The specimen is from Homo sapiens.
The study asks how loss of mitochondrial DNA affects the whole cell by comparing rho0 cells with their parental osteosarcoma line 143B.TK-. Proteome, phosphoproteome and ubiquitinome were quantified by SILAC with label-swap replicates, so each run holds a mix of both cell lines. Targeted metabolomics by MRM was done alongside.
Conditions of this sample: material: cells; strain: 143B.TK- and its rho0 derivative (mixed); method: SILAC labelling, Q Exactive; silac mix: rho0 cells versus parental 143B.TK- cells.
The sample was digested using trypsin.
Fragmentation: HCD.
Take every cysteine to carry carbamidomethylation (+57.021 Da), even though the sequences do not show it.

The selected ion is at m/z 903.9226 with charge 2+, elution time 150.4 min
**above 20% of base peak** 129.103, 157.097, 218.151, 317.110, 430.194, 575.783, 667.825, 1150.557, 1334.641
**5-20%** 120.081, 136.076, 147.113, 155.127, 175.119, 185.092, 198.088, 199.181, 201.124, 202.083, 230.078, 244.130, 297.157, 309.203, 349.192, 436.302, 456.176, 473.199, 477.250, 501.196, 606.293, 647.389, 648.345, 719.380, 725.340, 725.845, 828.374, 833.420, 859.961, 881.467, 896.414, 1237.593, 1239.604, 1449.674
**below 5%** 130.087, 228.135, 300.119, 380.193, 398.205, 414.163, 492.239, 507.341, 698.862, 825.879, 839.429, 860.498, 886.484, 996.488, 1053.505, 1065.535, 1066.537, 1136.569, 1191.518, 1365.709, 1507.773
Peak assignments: 129.103 = a1 | 130.087 = y1-NH3 | 136.076 = Y immonium | 147.113 = y1 | 157.097 = b1 | 185.092 = int. PS | 201.124 = y2-NH3 | 202.083 = int. SN | 218.151 = y2 | 228.135 = int. NI | 230.078 = int. ND | 244.130 = b2 | 300.119 = int. DPS | 317.110 = int. SND | 349.192 = y3 | 414.163 = int. SNDP | 456.176 = b4-NH3 | 473.199 = b4 | 477.250 = y4 | 575.783 = y10 2+ | 606.293 = y5 | 667.825 = y12 2+ | 719.380 = y6 | 725.340 = y13 2+ | 725.845 = y13 2+ M+1 | 825.879 = y15 2+ | 833.420 = y7 | 996.488 = y8 | 1053.505 = y9 | 1150.557 = y10 | 1237.593 = y11 | 1334.641 = y12 | 1449.674 = y13
Best hit: (+43.01)-ISNDPSPGYNIEQMAK, probability 99%
PTMs: carbamylation on the N-terminus
Elemental formula: C76H119N21O28S
Mass error: +2.9 ppm
Backbone bonds with an ion: 15 of 15
Observed mass: 1805.831 Da
Residues whose order the peaks leave open: none